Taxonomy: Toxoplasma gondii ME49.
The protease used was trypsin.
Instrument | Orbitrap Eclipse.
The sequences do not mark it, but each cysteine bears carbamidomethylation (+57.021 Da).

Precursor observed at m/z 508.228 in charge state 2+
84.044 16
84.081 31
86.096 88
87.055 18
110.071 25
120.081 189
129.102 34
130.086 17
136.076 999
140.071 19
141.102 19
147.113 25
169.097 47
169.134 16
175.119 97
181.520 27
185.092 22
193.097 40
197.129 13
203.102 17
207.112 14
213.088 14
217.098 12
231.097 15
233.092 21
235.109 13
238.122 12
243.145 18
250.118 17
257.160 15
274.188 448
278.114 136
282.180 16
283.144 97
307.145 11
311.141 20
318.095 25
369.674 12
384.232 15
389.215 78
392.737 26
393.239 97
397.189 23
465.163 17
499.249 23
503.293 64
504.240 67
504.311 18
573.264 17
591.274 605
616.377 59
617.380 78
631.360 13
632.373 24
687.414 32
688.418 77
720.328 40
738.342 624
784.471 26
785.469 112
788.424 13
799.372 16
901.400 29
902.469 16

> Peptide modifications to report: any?
Modifications to report: none.

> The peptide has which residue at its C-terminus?
The residue is arginine (R).

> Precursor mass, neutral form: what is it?
M = (m/z − 1.00728) × 2 = 1014.441 Da.

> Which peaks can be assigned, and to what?
* 87.055 = a2
* 120.081 = immonium F
* 136.076 = immonium Y
* 175.119 = y1
* 207.112 = internal-FS-CO
* 217.098 = internal-FS-H2O
* 235.109 = internal-FS
* 250.118 = a3
* 257.160 = y2-NH3
* 274.188 = y2
* 278.114 = b3
* 283.144 = internal-YF-CO
* 311.141 = internal-YF
* 318.095 = internal-SDD
* 369.674 = y6 2+
* 389.215 = y3
* 465.163 = internal-FSDD
* 504.240 = y4
* 573.264 = y5-H2O
* 591.274 = y5
* 720.328 = y6-H2O
* 738.342 = y6
* 901.400 = y7

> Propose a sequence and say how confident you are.
GGYFSDDVR
Certainty: near certain

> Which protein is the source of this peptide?
Transmembrane protein (TGME49_233220, S8F2E2), residues 1224 to 1232.

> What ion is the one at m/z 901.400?
m/z 901.400: y7, the last 7 residues (YFSDDVR), charge 1+.

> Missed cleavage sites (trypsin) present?
Missed cleavages: none.

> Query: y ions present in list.
y1, y2, y3, y4, y5, y6 and y7.